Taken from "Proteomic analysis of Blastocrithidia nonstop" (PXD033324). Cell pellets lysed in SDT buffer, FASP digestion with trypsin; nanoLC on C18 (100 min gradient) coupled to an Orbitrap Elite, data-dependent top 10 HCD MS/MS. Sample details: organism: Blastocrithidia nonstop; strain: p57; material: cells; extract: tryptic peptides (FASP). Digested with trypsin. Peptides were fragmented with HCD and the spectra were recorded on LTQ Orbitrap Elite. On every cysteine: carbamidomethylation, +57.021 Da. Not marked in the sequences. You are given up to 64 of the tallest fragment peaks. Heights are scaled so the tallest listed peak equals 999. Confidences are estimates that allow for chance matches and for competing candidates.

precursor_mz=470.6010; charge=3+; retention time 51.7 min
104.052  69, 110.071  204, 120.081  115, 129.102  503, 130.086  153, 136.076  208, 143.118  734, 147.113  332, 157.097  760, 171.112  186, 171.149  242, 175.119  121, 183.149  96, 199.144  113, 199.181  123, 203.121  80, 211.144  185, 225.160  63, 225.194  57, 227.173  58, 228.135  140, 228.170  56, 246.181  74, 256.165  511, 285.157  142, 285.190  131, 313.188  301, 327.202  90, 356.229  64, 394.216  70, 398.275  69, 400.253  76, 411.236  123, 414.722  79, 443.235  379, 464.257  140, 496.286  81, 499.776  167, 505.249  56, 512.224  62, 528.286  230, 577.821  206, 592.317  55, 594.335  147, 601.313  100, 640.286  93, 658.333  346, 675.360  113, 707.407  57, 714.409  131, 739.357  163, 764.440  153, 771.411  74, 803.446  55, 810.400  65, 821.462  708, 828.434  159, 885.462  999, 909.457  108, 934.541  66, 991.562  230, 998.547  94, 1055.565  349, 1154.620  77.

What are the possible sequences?
VGVVGLGGLGHM(ox)AVK (near certain, 99%)

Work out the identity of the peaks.
| m/z | ion |
|---|---|
| 885.462 | y9 |
| 157.097 | b2 |
| 143.118 | int(GL-28) |
| 821.462 | y9-64 |
| 256.165 | b3 |
| 129.102 | a2 |
| 443.235 | y9^2 |
| 1055.565 | y11 |
| 658.333 | y6 |
| 147.113 | y1 |
| 313.188 | int(GVVG) |
| 171.149 | int(VV-28) |
| 991.562 | y11-64 |
| 528.286 | y11^2 |
| 577.821 | y12^2 |
| 110.071 | imm H |
| 171.112 | int(GL) |
| 499.776 | y10^2 |
| 828.434 | y8 |
| 764.440 | y8-64 |
| 130.086 | y1-17 |
| 594.335 | y6-64 |
| 285.157 | int(GLGG) |
| 228.135 | int(GLG) |
| 464.257 | y4 |
| 411.236 | y9-64^2 |
| 199.144 | int(VV) |
| 601.313 | y5 |
| 998.547 | y10 |
| 327.202 | int(VGLG) |
| 496.286 | y11-64^2 |
| 414.722 | y8^2 |
| 1154.620 | y12 |
| 400.253 | y4-64 |
| 246.181 | y2 |
| 771.411 | y7 |
| 104.052 | imm M |
| 934.541 | y10-64 |
| 228.170 | a3 |

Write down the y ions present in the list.
y1, y2, y4, y5, y6, y7, y8, y9, y10, y11 and y12.

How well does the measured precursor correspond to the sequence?
The calculated m/z is 470.6026, so the error is -3.5 ppm.